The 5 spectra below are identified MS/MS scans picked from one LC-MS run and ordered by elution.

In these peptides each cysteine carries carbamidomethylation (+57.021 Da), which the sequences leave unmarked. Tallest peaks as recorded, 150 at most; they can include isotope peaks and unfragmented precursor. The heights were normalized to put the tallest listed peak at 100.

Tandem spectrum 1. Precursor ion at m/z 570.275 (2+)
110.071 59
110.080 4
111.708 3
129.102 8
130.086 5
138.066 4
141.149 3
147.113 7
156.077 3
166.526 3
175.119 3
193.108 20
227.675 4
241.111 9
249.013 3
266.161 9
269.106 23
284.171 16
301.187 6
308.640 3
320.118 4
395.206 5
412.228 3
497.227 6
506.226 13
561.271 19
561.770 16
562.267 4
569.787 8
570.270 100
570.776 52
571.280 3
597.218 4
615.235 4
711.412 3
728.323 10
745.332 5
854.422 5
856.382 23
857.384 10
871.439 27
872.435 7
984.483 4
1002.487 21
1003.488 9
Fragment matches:
- precursor^2, 570.270
- immonium H, 110.071
- precursor^2 iso1, 570.776
- y7, 871.439
- b2, 269.106
- b7, 856.382
- y8, 1002.487
- precursor-H2O^2, 561.271
- precursor-H2O^2 iso1, 561.770
- y2, 284.171
- b7 iso1, 857.384
- b6, 728.323
- y2-H2O, 266.161
- y8 iso1, 1003.488
- a2, 241.111
- y1-H2O, 129.102
- y1, 147.113
- y7 iso1, 872.435
- b8^2, 497.227
- y3-NH3, 395.206
- y7-NH3, 854.422
- y1-NH3, 130.086
- b5, 615.235
- y8-H2O, 984.483
- b5-H2O, 597.218
- precursor-H2O^2 iso2, 562.267
- precursor^2 iso2, 571.280
- y6, 711.412
- y3, 412.228
Suggested sequence: HMCSVLQHK, 99%

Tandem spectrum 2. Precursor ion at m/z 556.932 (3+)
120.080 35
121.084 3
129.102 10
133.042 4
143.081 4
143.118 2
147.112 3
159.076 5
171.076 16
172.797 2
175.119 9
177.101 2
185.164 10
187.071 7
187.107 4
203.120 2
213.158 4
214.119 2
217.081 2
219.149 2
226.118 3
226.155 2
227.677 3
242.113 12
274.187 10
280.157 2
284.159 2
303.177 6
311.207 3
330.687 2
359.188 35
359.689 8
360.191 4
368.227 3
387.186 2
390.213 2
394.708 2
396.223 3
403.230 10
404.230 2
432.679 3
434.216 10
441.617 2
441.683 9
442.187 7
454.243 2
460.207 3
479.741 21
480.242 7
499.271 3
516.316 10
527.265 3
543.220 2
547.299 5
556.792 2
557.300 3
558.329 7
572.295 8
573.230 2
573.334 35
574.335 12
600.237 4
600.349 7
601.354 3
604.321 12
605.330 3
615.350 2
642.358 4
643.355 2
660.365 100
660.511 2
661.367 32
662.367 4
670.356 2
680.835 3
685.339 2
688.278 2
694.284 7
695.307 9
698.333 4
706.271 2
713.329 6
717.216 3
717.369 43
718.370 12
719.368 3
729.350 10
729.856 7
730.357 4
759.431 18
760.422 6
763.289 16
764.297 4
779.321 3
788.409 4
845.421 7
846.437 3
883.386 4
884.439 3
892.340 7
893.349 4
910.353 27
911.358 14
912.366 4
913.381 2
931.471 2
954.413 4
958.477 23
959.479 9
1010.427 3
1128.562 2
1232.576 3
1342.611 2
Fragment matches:
- y6, 660.365
- immonium F, 120.080
- y5, 573.334
- y6 iso1, 661.367
- b8, 910.353
- y7, 759.431
- b7, 763.289
- b8 iso1, 911.358
- y5 iso1, 574.335
- y2, 274.187
- y3, 403.230
- y4, 516.316
- y1, 175.119
- b8-H2O, 892.340
- int. VS, 187.107
- y6 iso2, 662.367
- b8-H2O iso1, 893.349
- b7 iso1, 764.297
- b8 iso2, 912.366
- y6-H2O, 642.358
- immonium F iso1, 121.084
- b4, 460.207
- b5-H2O, 573.230
- y6^2, 330.687
- int. SGLE, 387.186
- b6, 706.271
- y3 iso1, 404.230
- b2, 217.081
- y6-H2O iso1, 643.355
Suggested sequence: TDKDMDGFVSGLEVR, 99%

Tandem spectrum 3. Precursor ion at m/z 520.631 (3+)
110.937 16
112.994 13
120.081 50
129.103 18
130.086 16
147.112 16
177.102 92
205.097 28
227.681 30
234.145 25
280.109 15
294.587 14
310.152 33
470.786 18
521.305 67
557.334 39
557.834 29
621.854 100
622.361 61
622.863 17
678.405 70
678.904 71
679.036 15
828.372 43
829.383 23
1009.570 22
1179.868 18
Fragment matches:
- y11^2, 621.854
- a2, 177.102
- y12^2 iso1, 678.904
- y12^2, 678.405
- y11^2 iso1, 622.361
- immonium F, 120.081
- y10^2, 557.334
- y10^2 iso1, 557.834
- b2, 205.097
- y2, 234.145
- y1-H2O, 129.103
- y11^2 iso2, 622.863
- y1, 147.112
- y1-NH3, 130.086
Suggested sequence: GFIESIRPALELSK, 90%

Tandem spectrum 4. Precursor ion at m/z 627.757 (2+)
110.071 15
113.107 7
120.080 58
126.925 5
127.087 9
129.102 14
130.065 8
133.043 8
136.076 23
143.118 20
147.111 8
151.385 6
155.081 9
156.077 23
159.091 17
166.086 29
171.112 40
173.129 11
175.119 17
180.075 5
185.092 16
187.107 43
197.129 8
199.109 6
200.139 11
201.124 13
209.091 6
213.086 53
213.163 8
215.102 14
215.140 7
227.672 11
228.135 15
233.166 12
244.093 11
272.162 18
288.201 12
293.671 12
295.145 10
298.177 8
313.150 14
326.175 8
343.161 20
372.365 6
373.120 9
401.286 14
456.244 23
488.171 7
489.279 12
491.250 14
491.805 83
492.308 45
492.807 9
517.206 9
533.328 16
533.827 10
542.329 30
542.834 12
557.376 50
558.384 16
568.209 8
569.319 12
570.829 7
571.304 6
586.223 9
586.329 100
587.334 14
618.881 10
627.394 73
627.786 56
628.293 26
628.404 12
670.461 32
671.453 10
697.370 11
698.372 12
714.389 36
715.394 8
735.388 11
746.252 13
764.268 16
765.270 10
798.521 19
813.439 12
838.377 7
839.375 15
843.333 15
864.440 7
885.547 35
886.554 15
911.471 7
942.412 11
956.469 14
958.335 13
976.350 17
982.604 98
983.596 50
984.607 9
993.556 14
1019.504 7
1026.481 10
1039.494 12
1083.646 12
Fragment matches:
- immonium F, 120.080
- y1, 166.086
- immonium W, 159.091
- b8, 976.350
- b6, 764.268
- y4, 491.250
- b8-H2O, 958.335
- b6-H2O, 746.252
- b2, 244.093
- b6 iso1, 765.270
- b4, 517.206
- b5-H2O, 586.223
- immonium C(cam), 133.043
Suggested sequence: QDWSSCPDIF, 90%

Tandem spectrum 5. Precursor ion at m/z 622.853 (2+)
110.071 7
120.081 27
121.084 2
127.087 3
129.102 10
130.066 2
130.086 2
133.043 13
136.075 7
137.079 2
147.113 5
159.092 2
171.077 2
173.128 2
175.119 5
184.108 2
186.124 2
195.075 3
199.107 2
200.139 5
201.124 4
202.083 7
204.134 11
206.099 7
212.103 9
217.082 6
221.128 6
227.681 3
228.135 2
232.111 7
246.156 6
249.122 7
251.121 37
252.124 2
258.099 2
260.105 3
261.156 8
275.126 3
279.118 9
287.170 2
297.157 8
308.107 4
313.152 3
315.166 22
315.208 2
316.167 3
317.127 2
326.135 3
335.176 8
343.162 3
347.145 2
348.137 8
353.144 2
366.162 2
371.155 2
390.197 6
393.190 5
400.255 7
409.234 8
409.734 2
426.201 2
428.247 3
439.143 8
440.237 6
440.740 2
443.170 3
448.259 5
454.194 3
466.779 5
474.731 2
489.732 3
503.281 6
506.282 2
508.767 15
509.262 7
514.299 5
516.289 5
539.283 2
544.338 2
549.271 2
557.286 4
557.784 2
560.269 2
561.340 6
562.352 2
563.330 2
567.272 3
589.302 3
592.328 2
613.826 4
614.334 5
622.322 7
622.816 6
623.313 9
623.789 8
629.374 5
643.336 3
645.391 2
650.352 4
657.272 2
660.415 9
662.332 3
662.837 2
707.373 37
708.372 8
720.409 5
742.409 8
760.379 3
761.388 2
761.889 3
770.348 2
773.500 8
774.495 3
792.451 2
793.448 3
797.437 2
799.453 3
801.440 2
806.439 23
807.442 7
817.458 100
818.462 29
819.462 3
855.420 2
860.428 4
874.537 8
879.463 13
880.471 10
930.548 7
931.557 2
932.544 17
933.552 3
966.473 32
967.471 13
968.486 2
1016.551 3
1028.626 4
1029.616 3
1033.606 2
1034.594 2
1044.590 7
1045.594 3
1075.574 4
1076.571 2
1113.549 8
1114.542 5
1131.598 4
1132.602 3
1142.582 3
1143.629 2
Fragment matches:
- y7, 817.458
- y7 iso1, 818.462
- b3, 315.166
- y7^2, 409.234
- b3-H2O, 297.157
- a4, 400.255
- y8, 930.548
- y9, 1044.590
- y6, 720.409
- y1, 175.119
- y3, 393.190
- precursor-NH3^2, 614.334
- b2, 201.124
- b3 iso1, 316.167
- y9 iso1, 1045.594
- y7 iso2, 819.462
- y7-H2O, 799.453
- b4, 428.247
- y7^2 iso1, 409.734
- a3, 287.170
- y4, 506.282
- a2, 173.128
- y8 iso1, 931.557
Suggested sequence: LSNLPTLISMR, 99%

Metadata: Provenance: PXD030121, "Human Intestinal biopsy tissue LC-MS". The sample analysed here came from Homo sapiens. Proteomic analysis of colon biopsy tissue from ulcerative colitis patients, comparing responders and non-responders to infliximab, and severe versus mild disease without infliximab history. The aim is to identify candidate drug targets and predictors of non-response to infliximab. Sample conditions: material: colon biopsy tissue; clinical group: severe ulcerative colitis; treatment: none (no infliximab history). Proteolytic enzyme: trypsin. Fragmentation was carried out by HCD, with Orbitrap Exploris 480 as the instrument.